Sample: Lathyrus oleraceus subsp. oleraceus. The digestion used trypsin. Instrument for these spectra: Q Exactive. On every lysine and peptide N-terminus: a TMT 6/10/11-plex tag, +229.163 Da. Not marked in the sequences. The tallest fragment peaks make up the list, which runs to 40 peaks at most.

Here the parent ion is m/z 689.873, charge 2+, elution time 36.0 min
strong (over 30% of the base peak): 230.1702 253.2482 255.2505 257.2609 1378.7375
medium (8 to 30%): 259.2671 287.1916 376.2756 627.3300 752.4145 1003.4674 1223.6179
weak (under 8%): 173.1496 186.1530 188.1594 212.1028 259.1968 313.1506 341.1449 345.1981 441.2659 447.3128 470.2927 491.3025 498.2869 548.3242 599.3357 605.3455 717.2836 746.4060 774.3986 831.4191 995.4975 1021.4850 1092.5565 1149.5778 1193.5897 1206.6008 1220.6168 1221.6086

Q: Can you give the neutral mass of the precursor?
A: It comes to 1377.731 Da, via (m/z − 1.00728) × 2.

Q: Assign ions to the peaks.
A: 212.1028 int. PGG | 230.1702 tag ion | 259.1968 a1 | 287.1916 b1 | 341.1449 int. PGGE | 376.2756 y1 | 441.2659 b3 | 470.2927 a4 | 491.3025 y2 | 498.2869 b4 | 548.3242 y3 | 599.3357 a5 | 605.3455 y4 | 627.3300 b5 | 746.4060 a6 | 752.4145 y5 | 774.3986 b6 | 831.4191 b7 | 995.4975 y8 | 1003.4674 b9 | 1092.5565 y9 | 1378.7375 precursor

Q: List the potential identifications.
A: GPGGEFGGDK, near certain, 99%

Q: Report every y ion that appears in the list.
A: y1, y2, y3, y4, y5, y8 and y9.

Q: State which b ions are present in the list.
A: b1, b3, b4, b5, b6, b7 and b9.

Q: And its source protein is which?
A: 40S ribosomal protein S10-A (KIW84_025367, A0A9D4YMM7, Pisum sativum), residues 163 to 172; it is shared, with other genes numbering 3.